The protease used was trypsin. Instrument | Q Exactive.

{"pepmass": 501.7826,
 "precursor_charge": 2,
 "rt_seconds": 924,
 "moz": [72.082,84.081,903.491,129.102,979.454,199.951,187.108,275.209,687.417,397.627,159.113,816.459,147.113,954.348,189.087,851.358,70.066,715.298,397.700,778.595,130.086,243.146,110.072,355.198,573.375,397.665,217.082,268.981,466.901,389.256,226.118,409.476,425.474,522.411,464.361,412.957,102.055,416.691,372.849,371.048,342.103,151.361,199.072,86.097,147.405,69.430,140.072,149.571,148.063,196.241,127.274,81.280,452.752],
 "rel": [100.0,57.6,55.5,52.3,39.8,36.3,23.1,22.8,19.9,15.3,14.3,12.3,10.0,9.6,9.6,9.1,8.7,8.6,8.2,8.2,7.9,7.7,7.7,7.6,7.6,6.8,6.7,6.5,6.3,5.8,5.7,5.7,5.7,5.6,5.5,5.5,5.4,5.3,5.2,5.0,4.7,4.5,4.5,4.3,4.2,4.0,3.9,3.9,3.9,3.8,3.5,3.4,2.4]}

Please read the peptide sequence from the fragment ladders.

The precursor has m/z 501.7826 and charge 2+, which gives a neutral mass of 1001.551 Da.

y fragments, read from the C-terminus, starting with one water and one proton (19.018):
y1 147.113: +128.095 = K
y2 275.209: +128.096 = K
y3 389.256: +114.047 = N
y5 573.375: +184.119 = a gap, perhaps A + L/I
y6 687.417: +114.042 = N
y7 816.459: +129.042 = E
y8 903.491: +87.032 = S
Last y ion to whole peptide (MH+): 99.07 = V

Partial sequence: VSEN[184.119 Da]NKK.

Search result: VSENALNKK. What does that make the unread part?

The gap of 184.119 is AL, calculated 184.121.
Whole peptide: calculated 1001.551 Da, measured 1001.551.

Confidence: 0.99
Fragment annotation: 72.082: immonium V | 84.081: immonium K-NH3 | 86.097: immonium L/I | 102.055: immonium E | 129.102: y1-H2O | 130.086: y1-NH3 | 147.113: y1 | 159.113: a2 | 187.108: b2 | 189.087: int(SE-CO) | 199.072: int(SE-H2O) | 217.082: int(SE) | 243.146: int(NK) | 275.209: y2 | 389.256: y3 | 573.375: y5 | 687.417: y6 | 816.459: y7 | 903.491: y8